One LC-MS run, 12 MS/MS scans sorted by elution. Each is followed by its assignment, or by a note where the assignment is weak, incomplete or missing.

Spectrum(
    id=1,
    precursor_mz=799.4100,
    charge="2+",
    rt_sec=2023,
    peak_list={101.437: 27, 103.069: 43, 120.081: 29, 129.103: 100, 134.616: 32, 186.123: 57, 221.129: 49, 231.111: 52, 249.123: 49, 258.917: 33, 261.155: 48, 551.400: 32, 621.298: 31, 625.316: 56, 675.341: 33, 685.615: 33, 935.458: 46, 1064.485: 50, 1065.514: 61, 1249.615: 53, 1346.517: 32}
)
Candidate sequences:
  FTVGKESNIQTMGGK selected as M+1 [0.90]
Bonds covered: 5 of 14
Organism: Homo sapiens
Assigned peaks:
261.155	y3
621.298	y6
935.458	y9
1249.615	y12
625.316	y12^2
249.123	b2
129.103	y1-H2O
186.123	y2-H2O
231.111	b2-H2O
221.129	a2
120.081	immonium F

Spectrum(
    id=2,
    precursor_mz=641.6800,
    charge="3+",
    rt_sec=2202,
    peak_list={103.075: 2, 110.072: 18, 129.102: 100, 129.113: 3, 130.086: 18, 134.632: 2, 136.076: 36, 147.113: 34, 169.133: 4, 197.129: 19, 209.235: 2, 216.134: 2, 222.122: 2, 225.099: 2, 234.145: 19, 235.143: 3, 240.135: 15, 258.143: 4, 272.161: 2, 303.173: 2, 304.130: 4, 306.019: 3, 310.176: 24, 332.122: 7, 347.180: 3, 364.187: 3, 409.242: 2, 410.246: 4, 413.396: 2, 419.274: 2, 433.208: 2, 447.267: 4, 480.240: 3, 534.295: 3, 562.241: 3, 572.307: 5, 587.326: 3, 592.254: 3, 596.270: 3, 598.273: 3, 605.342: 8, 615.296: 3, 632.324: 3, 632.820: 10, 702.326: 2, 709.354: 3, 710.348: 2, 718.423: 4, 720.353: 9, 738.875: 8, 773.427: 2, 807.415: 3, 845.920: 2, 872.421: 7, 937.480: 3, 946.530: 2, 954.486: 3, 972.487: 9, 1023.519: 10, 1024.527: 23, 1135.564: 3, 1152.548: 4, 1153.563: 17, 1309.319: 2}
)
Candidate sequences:
  (+26.02)-LGIHSALLDEKKDQDSK [0.90]
Bonds covered: 11 of 16
Organism: Homo sapiens
Assigned peaks:
147.113	y1
234.145	y2
592.254	y5
720.353	y6
738.875	y13^2
807.415	y14^2
197.129	b2
447.267	b4
534.295	b5
605.342	b6
303.173	b6^2
718.423	b7
946.530	b9
129.102	y1-H2O
130.086	y1-NH3
216.134	y2-H2O
480.240	y8-H2O^2
587.326	b6-H2O
169.133	a2
419.274	a4
272.161	int(SAL)
110.072	immonium H

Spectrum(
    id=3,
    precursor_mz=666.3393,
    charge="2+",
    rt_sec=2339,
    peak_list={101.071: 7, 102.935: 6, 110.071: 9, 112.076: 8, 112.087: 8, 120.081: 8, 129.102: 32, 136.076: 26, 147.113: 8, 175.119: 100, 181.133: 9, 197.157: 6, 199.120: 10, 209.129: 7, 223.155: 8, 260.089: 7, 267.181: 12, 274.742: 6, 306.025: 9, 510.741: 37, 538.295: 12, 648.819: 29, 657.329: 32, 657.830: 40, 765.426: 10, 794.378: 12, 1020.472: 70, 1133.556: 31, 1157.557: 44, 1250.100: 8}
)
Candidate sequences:
  (+42.01)-RLPENLYNDR [0.90]
Bonds covered: 5 of 9
Organism: Homo sapiens
Assigned peaks:
175.119	y1
794.378	y6
1020.472	y8
510.741	y8^2
1133.556	y9
199.120	b1
538.295	b4
765.426	b6
1157.557	b9
657.329	p-H2O^2
657.830	p-NH3^2
112.087	immonium R-NH3
136.076	immonium Y

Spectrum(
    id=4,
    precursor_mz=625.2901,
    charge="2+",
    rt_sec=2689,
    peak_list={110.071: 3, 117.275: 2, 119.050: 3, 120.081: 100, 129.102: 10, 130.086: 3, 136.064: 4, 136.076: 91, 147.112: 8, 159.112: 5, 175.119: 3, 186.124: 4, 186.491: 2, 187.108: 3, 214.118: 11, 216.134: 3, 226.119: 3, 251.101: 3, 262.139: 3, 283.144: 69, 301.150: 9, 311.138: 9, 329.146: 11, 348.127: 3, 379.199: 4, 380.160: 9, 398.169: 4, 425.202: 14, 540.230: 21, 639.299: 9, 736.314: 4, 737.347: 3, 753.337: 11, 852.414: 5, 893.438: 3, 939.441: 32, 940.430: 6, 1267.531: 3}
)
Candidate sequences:
  FYSVNVDYS(+27.99)K [0.90]
Bonds covered: 8 of 9
Organism: Homo sapiens
Assigned peaks:
147.112	y1
262.139	y2
425.202	y3
540.230	y4
639.299	y5
753.337	y6
852.414	y7
939.441	y8
311.138	b2
398.169	b3
129.102	y1-H2O
130.086	y1-NH3
736.314	y6-NH3
380.160	b3-H2O
283.144	a2
159.112	int(SV-CO)
186.124	int(VN-CO)
187.108	int(SV)
214.118	int(VN)
251.101	int(YS)
301.150	int(SVN)
329.146	int(NVD)
120.081	immonium F
136.076	immonium Y

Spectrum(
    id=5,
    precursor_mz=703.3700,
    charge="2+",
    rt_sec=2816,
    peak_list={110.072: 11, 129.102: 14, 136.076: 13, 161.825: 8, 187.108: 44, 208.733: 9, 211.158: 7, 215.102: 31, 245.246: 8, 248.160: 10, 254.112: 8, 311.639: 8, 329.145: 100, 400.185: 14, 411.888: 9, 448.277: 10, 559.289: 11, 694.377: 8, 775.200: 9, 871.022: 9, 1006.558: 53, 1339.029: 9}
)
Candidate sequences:
  (+26.02)-STGGAPTFNVTVTK [0.40]
  something unlisted [0.60]
Assigned peaks:
248.160	y2
448.277	y4
1006.558	y9
215.102	b2
329.145	b4
400.185	b5
129.102	y1-H2O
254.112	b3-H2O
187.108	a2
559.289	int(PTFNV)

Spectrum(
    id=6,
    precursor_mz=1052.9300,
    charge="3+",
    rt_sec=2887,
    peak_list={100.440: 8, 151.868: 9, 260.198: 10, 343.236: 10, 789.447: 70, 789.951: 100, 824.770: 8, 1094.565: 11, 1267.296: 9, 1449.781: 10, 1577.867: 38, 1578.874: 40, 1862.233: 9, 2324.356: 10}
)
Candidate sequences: unidentified

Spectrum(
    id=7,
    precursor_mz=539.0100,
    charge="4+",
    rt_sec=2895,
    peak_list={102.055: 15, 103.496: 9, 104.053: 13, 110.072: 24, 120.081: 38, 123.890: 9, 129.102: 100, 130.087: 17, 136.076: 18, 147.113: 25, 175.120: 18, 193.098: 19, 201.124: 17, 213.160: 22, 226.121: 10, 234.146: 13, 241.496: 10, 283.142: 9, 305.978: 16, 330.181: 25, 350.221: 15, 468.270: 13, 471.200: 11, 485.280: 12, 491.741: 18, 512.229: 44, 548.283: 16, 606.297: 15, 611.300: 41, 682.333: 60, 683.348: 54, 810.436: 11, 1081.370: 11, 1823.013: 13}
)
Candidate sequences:
  IVHAFDMEDLGDKAVYC(+71.04)R [0.75]
  something unlisted [0.25]
Assigned peaks:
175.120	y1
512.229	y3
611.300	y4
682.333	y5
810.436	y6
491.741	y8^2
548.283	y9^2
213.160	b2
350.221	b3
683.348	b6
471.200	int(HAFD)
102.055	immonium E
104.053	immonium M
110.072	immonium H
120.081	immonium F
136.076	immonium Y

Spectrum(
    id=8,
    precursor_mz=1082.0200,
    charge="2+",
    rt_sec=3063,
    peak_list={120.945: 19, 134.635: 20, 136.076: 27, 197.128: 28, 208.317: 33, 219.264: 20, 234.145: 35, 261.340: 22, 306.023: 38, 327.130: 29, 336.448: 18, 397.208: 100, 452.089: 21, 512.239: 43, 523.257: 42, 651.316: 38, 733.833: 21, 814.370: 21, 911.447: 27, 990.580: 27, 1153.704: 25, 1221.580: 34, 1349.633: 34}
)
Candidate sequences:
  (+26.02)-LGPNDQYKFYSVNVDYSK [0.90]
Bonds covered: 9 of 17
Organism: Homo sapiens
Assigned peaks:
234.145	y2
397.208	y3
512.239	y4
911.447	y8
1221.580	y10
197.128	b2
523.257	b5
651.316	b6
814.370	b7
327.130	int(PND)
136.076	immonium Y

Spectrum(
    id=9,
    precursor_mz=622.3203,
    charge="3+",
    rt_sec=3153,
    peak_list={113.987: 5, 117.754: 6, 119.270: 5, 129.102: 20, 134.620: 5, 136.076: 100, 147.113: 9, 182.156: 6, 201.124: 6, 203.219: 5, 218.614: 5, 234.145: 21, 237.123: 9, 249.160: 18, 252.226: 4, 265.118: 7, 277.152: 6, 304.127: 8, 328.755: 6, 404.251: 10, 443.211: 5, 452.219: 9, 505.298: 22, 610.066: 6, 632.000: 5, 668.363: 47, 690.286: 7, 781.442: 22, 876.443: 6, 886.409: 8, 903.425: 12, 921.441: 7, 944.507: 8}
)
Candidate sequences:
  QDGRYSLTYIYTGLSK [0.90]
Bonds covered: 7 of 15
Organism: Homo sapiens
Peptide ends: one end was not made by the enzyme
Assigned peaks:
147.113	y1
234.145	y2
404.251	y4
505.298	y5
668.363	y6
781.442	y7
944.507	y8
921.441	b8
129.102	y1-H2O
690.286	b6-NH3
903.425	b8-H2O
452.219	b8-H2O^2
201.124	int(SL)
237.123	int(TY-CO)
265.118	int(TY)
136.076	immonium Y

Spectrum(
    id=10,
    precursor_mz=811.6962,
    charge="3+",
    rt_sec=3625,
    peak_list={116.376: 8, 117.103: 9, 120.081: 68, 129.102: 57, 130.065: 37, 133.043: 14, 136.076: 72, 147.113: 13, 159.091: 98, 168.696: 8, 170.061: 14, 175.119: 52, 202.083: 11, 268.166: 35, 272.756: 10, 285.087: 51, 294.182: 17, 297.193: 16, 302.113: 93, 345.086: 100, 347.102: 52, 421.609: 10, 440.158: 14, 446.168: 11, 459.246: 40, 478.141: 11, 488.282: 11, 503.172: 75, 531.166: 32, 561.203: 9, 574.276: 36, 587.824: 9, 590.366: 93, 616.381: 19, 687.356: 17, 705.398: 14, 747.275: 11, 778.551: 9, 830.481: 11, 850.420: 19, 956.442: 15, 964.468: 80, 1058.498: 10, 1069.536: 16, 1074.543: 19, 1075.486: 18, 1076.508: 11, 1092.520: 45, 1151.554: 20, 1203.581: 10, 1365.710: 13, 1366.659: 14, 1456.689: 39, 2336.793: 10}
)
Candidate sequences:
  WDVC(+57.02)ADMVGTFTDTEDPAKFK [0.90]
Bonds covered: 8 of 20
Organism: Homo sapiens
Peptide ends: one end was not made by the enzyme
Assigned peaks:
147.113	y1
294.182	y2
590.366	y5
705.398	y6
1151.554	y10
1456.689	y13
302.113	b2
747.275	b6
129.102	y1-H2O
297.193	int(PAK)
347.102	int(C(+57.02)AD)
446.168	int(DVC(+57.02)A)
478.141	int(C(+57.02)ADM)
120.081	immonium F
133.043	immonium C(cam)
159.091	immonium W

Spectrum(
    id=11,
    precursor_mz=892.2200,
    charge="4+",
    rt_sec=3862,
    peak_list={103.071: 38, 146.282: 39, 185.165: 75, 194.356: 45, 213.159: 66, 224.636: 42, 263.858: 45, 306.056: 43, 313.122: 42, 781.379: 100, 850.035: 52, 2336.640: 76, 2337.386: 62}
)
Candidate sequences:
  LVVNFPNYHQTSEIVGDKLVEVSTIGGVTYER selected as M+2 [0.55]
  something unlisted [0.45]
Assigned peaks:
781.379	y7
213.159	b2
185.165	a2

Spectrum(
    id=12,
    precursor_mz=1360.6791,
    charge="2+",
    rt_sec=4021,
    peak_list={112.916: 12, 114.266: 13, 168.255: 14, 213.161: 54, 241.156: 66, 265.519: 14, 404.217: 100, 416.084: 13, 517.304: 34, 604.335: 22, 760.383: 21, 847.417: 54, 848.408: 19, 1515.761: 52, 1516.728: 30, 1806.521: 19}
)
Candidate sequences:
  (+26.02)-TIYISGQIGMDPSSGQLVSGGVAEEAK [0.40]
  something unlisted [0.60]
Assigned peaks:
760.383	y8
847.417	y9
1515.761	y16
241.156	b2
404.217	b3
517.304	b4
604.335	b5
213.161	a2

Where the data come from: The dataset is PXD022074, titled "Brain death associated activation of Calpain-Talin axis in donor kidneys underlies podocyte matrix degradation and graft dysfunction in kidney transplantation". The biological source of the sample is Homo sapiens. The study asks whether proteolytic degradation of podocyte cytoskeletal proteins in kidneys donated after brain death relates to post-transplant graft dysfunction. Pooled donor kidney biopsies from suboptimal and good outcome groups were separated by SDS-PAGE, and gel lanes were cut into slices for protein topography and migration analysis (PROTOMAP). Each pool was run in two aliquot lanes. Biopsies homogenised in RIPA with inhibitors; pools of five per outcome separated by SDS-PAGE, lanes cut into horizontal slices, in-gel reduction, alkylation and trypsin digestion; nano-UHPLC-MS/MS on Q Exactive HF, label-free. The digest was prepared with trypsin. Source instrument: Q Exactive HF.